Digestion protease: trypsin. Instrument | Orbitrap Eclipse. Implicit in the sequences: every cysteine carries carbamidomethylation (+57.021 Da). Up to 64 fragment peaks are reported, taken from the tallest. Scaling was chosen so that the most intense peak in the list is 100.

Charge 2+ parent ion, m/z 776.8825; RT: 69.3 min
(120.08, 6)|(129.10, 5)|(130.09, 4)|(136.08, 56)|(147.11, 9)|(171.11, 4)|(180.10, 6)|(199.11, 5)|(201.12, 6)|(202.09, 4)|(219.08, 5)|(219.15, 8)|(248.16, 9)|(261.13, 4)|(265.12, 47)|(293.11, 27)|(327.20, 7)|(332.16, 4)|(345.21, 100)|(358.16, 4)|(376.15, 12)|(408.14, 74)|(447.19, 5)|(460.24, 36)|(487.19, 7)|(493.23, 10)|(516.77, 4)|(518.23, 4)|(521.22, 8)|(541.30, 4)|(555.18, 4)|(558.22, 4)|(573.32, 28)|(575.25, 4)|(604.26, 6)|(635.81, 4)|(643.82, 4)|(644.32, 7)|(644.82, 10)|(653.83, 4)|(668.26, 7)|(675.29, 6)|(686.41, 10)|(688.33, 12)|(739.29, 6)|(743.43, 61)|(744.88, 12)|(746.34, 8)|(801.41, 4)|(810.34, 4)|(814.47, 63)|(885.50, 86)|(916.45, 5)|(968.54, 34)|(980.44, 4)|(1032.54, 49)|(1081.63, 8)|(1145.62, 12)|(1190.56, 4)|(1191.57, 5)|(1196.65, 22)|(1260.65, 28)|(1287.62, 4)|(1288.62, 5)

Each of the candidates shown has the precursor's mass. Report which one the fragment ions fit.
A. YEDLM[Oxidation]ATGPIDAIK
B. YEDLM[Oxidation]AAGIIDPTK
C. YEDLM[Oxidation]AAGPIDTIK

B - YEDLM[Oxidation]AAGIIDPTK.

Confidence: near certain, 99%
Interpreted peaks: 345.21 is y3, 885.50 is y9, 408.14 is b3, 814.47 is y8, 743.43 is y7, 136.08 is Imm-Y, 1032.54 is y10, 265.12 is a2, 460.24 is y4, 968.54 is y10-CH4SO, 573.32 is y5, 1260.65 is y12, 293.11 is b2, 1196.65 is y12-CH4SO, 1145.62 is y11, 376.15 is DLM[Oxidation] internal, 744.88 is precursor-CH4SO²⁺, 493.23 is a4, 686.41 is y6, 147.11 is y1, 248.16 is y2, 521.22 is b4, 1081.63 is y11-CH4SO, 746.34 is b7-CH4SO, 327.20 is y3-H2O, 668.26 is b5, 739.29 is b6, 604.26 is b5-CH4SO, 675.29 is b6-CH4SO, 129.10 is y1-H2O, 447.19 is DLM[Oxidation]A internal, 219.08 is M[Oxidation]A internal, 199.11 is PT internal, 516.77 is y10²⁺, 358.16 is EDL internal, 980.44 is b9, 810.34 is b7, 332.16 is LM[Oxidation]A internal, 171.11 is GI internal, 130.09 is y1-NH3, 261.13 is LM[Oxidation] internal